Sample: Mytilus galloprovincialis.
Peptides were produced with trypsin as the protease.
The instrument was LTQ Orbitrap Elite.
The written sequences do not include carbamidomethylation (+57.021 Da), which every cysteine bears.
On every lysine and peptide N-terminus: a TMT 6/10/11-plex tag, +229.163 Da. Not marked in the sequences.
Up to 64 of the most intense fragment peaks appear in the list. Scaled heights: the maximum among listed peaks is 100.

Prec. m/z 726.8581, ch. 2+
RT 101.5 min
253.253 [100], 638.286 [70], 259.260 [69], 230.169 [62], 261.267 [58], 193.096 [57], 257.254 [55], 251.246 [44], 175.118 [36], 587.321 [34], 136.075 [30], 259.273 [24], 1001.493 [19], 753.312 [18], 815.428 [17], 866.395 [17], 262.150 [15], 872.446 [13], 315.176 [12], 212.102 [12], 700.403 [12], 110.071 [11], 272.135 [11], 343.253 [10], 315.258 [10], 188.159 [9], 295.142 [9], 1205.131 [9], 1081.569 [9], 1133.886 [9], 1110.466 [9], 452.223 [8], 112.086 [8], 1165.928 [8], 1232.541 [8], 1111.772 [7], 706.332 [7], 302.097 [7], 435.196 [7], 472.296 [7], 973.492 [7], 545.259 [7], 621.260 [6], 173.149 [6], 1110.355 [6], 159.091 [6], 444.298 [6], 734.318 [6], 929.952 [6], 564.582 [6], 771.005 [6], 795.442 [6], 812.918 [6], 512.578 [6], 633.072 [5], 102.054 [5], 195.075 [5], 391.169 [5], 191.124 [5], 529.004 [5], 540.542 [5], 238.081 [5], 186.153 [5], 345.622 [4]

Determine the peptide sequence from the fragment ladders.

Neutral mass 1451.702 Da (precursor m/z 726.8581, 2+).

Series: y; read from: C-terminus; start: water plus a proton (19.018):
y1 175.118: +156.100 = R
y3 452.223: +277.105 = a gap that may be N + Y (this step gives no order)
y ion 638.286: +186.063 = a gap that may be W, or A + D, or E + G (this step gives no order)
y ion 753.312: +115.026 = tentatively D
y ion 866.395: +113.083 = L/I
y ion 1110.466: +244.071 = a gap that may be D + E, or M(+15.99) + P (this step gives no order)
Gap between the last y ion and the whole peptide (MH+): 342.24 = L/I with the terminal +229.16

b series, reading in from the N-terminus, initial value a proton (1.007):
b1 343.253: +342.246 = L/I with the terminal +229.16
b2 472.296: +129.043 = E
b3 587.321: +115.025 = D
b4 700.403: +113.082 = L/I
b5 815.428: +115.025 = tentatively D
b6 872.446: +57.018 = G
b7 1001.493: +129.047 = E
Interval from the last b ion to the full peptide (MH+ less H2O): 433.21 = an unresolved gap

From these steps alone: LEDL<gap 115.025>GE<gap 277.105>R. Any L could be I.

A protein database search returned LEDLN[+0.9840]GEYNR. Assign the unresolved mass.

N[+0.9840] accounts for the 115.025 gap (calc. 115.027).
YN accounts for the 277.105 gap (calc. 277.106).
The peptide's calculated mass is 1451.710 Da.

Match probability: 99%
What each peak is: {"175.118": "y1", "452.223": "y3", "638.286": "y5", "753.312": "y6", "866.395": "y7", "1110.466": "y9", "343.253": "b1", "472.296": "b2", "587.321": "b3", "700.403": "b4", "815.428": "b5", "872.446": "b6", "1001.493": "b7", "272.135": "y2-NH3", "435.196": "y3-NH3", "621.260": "y5-NH3", "315.258": "a1", "444.298": "a2", "973.492": "a7", "302.097": "internal N[+0.9840]GE", "102.054": "immonium E", "112.086": "immonium R-NH3", "136.075": "immonium Y", "230.169": "intact tag"}